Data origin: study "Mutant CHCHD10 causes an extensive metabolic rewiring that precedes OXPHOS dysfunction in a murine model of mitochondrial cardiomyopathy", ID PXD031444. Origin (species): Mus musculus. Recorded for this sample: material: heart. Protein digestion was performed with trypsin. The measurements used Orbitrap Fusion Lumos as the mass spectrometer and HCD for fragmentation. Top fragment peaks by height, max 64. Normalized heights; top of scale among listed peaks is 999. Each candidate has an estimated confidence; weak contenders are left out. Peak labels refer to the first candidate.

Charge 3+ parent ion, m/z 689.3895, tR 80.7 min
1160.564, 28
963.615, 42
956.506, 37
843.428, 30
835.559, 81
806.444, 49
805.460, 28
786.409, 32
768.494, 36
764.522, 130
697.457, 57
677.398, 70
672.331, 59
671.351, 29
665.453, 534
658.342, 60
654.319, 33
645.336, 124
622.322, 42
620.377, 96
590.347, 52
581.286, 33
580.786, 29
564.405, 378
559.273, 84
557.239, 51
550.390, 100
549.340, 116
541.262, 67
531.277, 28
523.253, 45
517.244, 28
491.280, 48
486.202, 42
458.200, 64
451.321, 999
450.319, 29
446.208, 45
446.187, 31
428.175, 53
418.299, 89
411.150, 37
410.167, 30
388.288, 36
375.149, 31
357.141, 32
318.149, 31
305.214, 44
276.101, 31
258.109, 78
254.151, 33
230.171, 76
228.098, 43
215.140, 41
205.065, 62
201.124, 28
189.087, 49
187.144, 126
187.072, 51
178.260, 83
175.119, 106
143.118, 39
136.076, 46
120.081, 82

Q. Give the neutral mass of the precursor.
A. 2065.147 Da, calculated as (m/z − 1.00728) × 3.

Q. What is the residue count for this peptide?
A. 18 residues long.

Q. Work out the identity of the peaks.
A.
m/z 451.321: y1
m/z 564.405: y2
m/z 665.453: y3
m/z 764.522: y4
m/z 835.559: y5
m/z 963.615: y7
m/z 189.087: b2
m/z 375.149: b4
m/z 446.187: b5
m/z 559.273: b6
m/z 658.342: b7
m/z 843.428: b9
m/z 956.506: b10
m/z 1160.564: b12
m/z 228.098: b3-H2O
m/z 357.141: b4-H2O
m/z 428.175: b5-H2O
m/z 541.262: b6-H2O
m/z 531.277: a6
m/z 187.072: int. GE
m/z 187.144: int. TL-CO
m/z 201.124: int. VT
m/z 205.065: int. M[+15.9949]G
m/z 215.140: int. TL
m/z 258.109: int. GEA
m/z 276.101: int. M[+15.9949]GA
m/z 318.149: int. GLM[+15.9949]
m/z 446.208: int. QGLM[+15.9949]
m/z 305.214: tag ion

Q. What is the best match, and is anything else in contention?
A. STGEALVQGLM[+15.9949]GAAVTLK[+304.2071] (99%)

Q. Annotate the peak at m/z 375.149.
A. Peak at m/z 375.149, assigned b4: the first 4 residues (STGE), charge 1+.

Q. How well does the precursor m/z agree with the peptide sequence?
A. Calculated m/z: 689.3877; error: +2.6 ppm.